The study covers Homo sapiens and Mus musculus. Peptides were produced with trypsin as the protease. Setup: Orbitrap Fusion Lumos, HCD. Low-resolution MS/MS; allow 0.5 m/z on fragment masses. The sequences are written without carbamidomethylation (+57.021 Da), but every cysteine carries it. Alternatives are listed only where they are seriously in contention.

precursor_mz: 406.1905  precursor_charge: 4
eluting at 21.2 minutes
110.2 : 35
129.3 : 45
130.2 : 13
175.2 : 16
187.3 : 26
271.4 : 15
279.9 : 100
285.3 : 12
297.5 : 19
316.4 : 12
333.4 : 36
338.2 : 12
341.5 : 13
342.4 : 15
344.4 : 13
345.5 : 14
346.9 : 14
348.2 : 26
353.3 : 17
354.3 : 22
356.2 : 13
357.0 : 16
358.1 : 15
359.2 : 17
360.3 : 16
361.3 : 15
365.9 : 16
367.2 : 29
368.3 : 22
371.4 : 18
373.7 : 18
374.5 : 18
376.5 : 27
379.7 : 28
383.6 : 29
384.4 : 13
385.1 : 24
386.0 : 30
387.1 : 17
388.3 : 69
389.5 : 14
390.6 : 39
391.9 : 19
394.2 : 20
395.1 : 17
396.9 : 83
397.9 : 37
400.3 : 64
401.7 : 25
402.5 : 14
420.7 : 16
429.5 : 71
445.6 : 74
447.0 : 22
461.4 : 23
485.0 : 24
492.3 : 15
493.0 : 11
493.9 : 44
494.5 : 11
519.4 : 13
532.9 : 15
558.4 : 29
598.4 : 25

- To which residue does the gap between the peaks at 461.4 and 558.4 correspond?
  The spacing comes out at 97.0. That corresponds to proline (P), residue mass 97.1.

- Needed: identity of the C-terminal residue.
  Arginine (R).

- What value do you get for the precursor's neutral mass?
  In daltons, 1620.733, from (m/z − 1.00728) × 4.

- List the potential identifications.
  M[Oxidation]HSHSHPPHPQASR
Chance of being right: 0.98
Next best: none found

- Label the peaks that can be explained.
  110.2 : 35 immonium H
129.3 : 45 ?
130.2 : 13 ?
175.2 : 16 y1+
187.3 : 26 ?
271.4 : 15 ?
279.9 : 100 y5++
285.3 : 12 b2+
297.5 : 19 ?
316.4 : 12 ?
333.4 : 36 y3+
338.2 : 12 ?
341.5 : 13 ?
342.4 : 15 ?
344.4 : 13 ?
345.5 : 14 ?
346.9 : 14 ?
348.2 : 26 ?
353.3 : 17 ?
354.3 : 22 ?
356.2 : 13 ?
357.0 : 16 ?
358.1 : 15 ?
359.2 : 17 ?
360.3 : 16 ?
361.3 : 15 ?
365.9 : 16 ?
367.2 : 29 ?
368.3 : 22 ?
371.4 : 18 ?
373.7 : 18 ?
374.5 : 18 ?
376.5 : 27 ?
379.7 : 28 ?
383.6 : 29 ?
384.4 : 13 ?
385.1 : 24 ?
386.0 : 30 ?
387.1 : 17 ?
388.3 : 69 ?
389.5 : 14 ?
390.6 : 39 ?
391.9 : 19 ?
394.2 : 20 ?
395.1 : 17 ?
396.9 : 83 y7++
397.9 : 37 ?
400.3 : 64 ?
401.7 : 25 ?
402.5 : 14 ?
420.7 : 16 ?
429.5 : 71 ?
445.6 : 74 y8++
447.0 : 22 ?
461.4 : 23 y4+
485.0 : 24 ?
492.3 : 15 ?
493.0 : 11 ?
493.9 : 44 ?
494.5 : 11 ?
519.4 : 13 ?
532.9 : 15 b9++
558.4 : 29 y5+
598.4 : 25 ?

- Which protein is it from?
  Serine/threonine-protein phosphatase 2B catalytic subunit gamma isoform (Ppp3cc, P48455, Mus musculus), residues 491 to 504.

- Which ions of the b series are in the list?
  b2 and b9.